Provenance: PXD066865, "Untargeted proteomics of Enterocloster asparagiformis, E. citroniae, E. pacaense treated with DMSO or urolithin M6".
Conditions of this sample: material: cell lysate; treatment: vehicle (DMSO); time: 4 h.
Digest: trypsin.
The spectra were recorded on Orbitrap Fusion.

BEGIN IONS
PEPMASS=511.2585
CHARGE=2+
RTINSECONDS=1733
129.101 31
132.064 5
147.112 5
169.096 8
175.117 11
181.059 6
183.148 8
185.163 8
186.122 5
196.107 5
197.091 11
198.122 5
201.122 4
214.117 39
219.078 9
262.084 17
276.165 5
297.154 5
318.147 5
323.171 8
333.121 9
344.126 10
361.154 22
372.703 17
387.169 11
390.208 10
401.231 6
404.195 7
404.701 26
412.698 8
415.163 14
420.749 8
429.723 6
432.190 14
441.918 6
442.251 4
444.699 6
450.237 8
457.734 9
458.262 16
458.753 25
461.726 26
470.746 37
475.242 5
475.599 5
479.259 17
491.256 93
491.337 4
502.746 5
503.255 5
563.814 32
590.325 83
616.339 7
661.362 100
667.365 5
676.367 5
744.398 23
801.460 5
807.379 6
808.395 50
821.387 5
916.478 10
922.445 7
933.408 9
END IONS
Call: VNM(+15.99)AVTNTR
Conf.: 99%
Formula: C40H72N14O15S
Error: +0.2 ppm
Matched intensity: 66%
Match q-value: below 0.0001
Explained peaks: 175.117 (y1), 186.122 (a2), 196.107 (b2-H2O), 197.091 (b2-NH3), 201.122 (VT internal), 214.117 (b2), 219.078 (M(+15.99)A internal), 262.084 (NM(+15.99) internal), 276.165 (y2), 297.154 (b3-CH4SO), 318.147 (M(+15.99)AV internal), 333.121 (NM(+15.99)A internal), 344.126 (b3-NH3), 361.154 (b3), 372.703 (y7-CH4SO++), 390.208 (y3), 404.195 (a4), 404.701 (y7++), 415.163 (b4-NH3), 429.723 (y8-CH4SO++), 432.190 (b4), 461.726 (y8++), 479.259 (precursor-CH4SO++), 491.256 (y4), 502.746 (precursor-NH3++), 590.325 (y5), 661.362 (y6), 744.398 (y7-CH4SO), 808.395 (y7), 922.445 (y8)